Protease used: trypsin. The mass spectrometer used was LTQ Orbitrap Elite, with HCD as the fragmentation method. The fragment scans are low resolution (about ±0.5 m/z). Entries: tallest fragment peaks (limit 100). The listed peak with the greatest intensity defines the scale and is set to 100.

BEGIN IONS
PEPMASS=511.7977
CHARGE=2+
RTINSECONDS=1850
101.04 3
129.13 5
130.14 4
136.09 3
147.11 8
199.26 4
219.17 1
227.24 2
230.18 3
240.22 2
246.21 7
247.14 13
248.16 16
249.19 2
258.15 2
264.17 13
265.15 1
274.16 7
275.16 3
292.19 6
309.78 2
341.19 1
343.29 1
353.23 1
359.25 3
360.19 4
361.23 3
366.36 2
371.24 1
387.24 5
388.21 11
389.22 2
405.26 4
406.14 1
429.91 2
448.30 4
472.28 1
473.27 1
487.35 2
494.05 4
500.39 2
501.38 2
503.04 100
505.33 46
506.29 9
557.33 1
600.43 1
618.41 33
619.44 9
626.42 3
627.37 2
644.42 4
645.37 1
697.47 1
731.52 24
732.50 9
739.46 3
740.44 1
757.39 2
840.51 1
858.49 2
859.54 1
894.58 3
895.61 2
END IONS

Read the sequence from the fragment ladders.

Since the precursor at m/z 511.7977 has charge 2+, its neutral mass is 1021.581 Da.

Here is the y series, read from the C-terminus and starting from water plus a proton (19.018):
y1 147.11: +128.09 = K/Q
y2 248.16: +101.05 = T
y3 361.23: +113.07 = L/I
y4 448.30: +87.07 = S
y5 505.33: +57.03 = G
y6 618.41: +113.08 = L/I
y7 731.52: +113.11 = L/I
y8 894.58: +163.06 = Y
From the final y ion to the whole peptide (MH+): 128.01 = K/Q

From the N-terminus, the b series, with one proton (1.007) as its origin:
b2 292.19: +291.18 = tentatively K/Q + Y, order unknown
b3 405.26: +113.07 = L/I

Answer: the peptide is QYLLGSITK, with calculated mass 1021.581 Da. Caveat: nothing in these steps tells L from I or K from Q.

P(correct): 99%
Fragment matches:
101.04 a1
129.13 y1-18
136.09 immonium Y
147.11 y1
230.18 y2-18
248.16 y2
264.17 a2
274.16 b2-18
292.19 b2
361.23 y3
366.36 y7^2
387.24 b3-18
388.21 b3-17
389.22 b3-17 isotope
405.26 b3
406.14 b3 isotope
448.30 y4
487.35 y5-18
501.38 b4-17
503.04 prec-18^2
505.33 y5
506.29 y5 isotope
618.41 y6
619.44 y6 isotope
644.42 b6-18
731.52 y7
732.50 y7 isotope
757.39 b7-18
894.58 y8
895.61 y8 isotope